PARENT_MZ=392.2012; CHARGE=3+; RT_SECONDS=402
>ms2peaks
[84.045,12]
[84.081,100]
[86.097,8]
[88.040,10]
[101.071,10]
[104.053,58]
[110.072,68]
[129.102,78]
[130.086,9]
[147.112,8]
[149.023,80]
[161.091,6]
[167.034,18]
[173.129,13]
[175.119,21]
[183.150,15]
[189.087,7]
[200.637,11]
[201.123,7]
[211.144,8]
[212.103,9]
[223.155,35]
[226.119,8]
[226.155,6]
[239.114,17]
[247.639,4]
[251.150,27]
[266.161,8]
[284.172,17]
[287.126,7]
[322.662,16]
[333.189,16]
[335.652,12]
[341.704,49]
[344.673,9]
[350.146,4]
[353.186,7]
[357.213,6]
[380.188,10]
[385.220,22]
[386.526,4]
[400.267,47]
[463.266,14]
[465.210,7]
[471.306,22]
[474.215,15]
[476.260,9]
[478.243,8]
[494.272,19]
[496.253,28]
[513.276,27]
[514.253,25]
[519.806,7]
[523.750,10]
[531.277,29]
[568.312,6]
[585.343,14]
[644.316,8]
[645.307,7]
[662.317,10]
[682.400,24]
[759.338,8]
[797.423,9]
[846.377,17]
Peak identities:
* 147.112 = y1
* 284.172 = y2
* 385.220 = y3
* 513.276 = y4
* 644.316 = y5
* 322.662 = y5++
* 759.338 = y6
* 846.377 = y7
* 474.215 = y8++
* 523.750 = y9++
* 531.277 = b5
* 662.317 = b6
* 129.102 = y1-H2O
* 130.086 = y1-NH3
* 266.161 = y2-H2O
* 496.253 = y4-NH3
* 465.210 = y8-H2O++
* 211.144 = b2-NH3
* 514.253 = b5-NH3
* 386.526 = prec-NH3+++
* 84.045 = imm Q-NH3
* 84.081 = imm K-NH3
* 88.040 = imm D
* 101.071 = imm Q
* 104.053 = imm M
* 110.072 = imm H
Candidates:
  KVTSDMQTHK (0.99)
Modified residues: none
Formula: C48H83N15O17S
Precursor error: +0.5 ppm
Cleavages seen: 9 of 9
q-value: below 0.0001
Observed mass: 1173.582 Da
Apparently also in the isolation window: HIKDPNAPKR (3+), giving y1 175.119, b2 251.150, y3 400.267, y4 471.306, b4 494.272, y5 585.343, y6 682.400, y7 797.423

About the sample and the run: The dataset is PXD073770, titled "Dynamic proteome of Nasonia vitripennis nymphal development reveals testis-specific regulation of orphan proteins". Organism(s): Nasonia vitripennis. The digest was prepared with trypsin. Spectra from Q Exactive HF.